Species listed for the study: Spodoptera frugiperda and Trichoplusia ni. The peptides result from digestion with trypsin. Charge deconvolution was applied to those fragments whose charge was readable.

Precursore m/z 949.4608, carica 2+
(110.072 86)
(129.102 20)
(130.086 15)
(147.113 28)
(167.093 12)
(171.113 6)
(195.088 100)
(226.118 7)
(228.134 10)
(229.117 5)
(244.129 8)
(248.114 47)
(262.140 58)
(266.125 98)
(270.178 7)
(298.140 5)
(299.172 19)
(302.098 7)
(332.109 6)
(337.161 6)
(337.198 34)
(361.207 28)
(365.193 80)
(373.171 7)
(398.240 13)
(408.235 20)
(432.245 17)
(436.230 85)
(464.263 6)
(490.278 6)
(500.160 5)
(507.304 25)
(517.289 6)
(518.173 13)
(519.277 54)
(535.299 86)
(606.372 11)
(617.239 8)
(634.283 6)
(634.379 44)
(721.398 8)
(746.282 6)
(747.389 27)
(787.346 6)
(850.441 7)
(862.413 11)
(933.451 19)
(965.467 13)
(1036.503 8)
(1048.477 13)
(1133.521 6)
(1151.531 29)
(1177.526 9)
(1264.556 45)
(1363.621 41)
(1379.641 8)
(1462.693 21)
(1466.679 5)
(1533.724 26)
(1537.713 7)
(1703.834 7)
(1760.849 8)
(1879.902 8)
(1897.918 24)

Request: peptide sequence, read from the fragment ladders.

The precursor appears at m/z 949.4608 with charge 2+; its neutral mass is 1896.907 Da.

The y series is read from the C-terminus and starts from water plus a proton (19.018):
y1 147.113: +128.095 = K
y2 262.140: +115.027 = D
y3 361.207: +99.067 = V
y4 432.245: +71.038 = A
y5 519.277: +87.032 = S
y7 747.389: +228.112 = a gap (could be D + L/I, or E + V, or M + P, in either order)
y8 862.413: +115.024 = D
y9 933.451: +71.038 = A
y10 1048.477: +115.026 = D
y11 1177.526: +129.049 = E
y12 1264.556: +87.030 = S
y13 1363.621: +99.065 = V
y14 1462.693: +99.072 = V
y15 1533.724: +71.031 = A
y17 1703.834: +170.110 = a gap (could be A + V, or G + L/I, in either order)
y18 1760.849: +57.015 = G
End of the y ladder to MH+: 137.07 = H

b-ion series, N-terminus onward, starting at 1.007 (a proton):
b2 195.088: +194.081 = a gap (could be G + H, in either order)
b3 266.125: +71.037 = A
b4 365.193: +99.068 = V
b5 436.230: +71.037 = A
b6 535.299: +99.069 = V
b(n) 721.398: +186.099 = a gap (could be W, or S + V, in either order)
b(n) 850.441: +129.043 = E
b(n) 965.467: +115.026 = D
b(n) 1036.503: +71.036 = A
b(n) 1151.531: +115.028 = D
b(n) 1379.641: +228.110 = a gap (could be D + L/I, or E + V, or M + P, in either order)
b(n) 1466.679: +87.038 = S
b(n) 1537.713: +71.034 = A
From: last b ion; to: whole peptide (MH+ - H2O); difference: 342.19 = a gap (could be R + W, in either order)

So far the sequence reads HGAVAVVSEDAD[228.110]SAVDK, with masses in place of the unread parts.

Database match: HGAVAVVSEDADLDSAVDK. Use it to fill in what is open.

Gap 228.110 -> LD (228.111)
Whole peptide: calculated 1896.907 Da, measured 1896.907.

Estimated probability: 0.99
Peak assignments:
110.072  Imm-H
129.102  y1-H2O
130.086  y1-NH3
147.113  y1
167.093  a2
171.113  int. AV
195.088  b2
228.134  int. GAV
229.117  int. DL
244.129  y2-H2O
248.114  b3-H2O
262.140  y2
266.125  b3
299.172  int. GAVA
302.098  int. DAD
332.109  int. SED
337.198  a4
361.207  y3
365.193  b4
373.171  int. DSAV
408.235  a5
432.245  y4
436.230  b5
507.304  a6
517.289  b6-H2O
519.277  y5
535.299  b6
721.398  b8
747.389  y7
850.441  b9
862.413  y8
933.451  y9
965.467  b10
1036.503  b11
1048.477  y10
1133.521  b12-H2O
1151.531  b12
1177.526  y11
1264.556  y12
1363.621  y13
1379.641  b14
1462.693  y14
1466.679  b15
1533.724  y15
1537.713  b16
1703.834  y17
1760.849  y18
1897.918  parent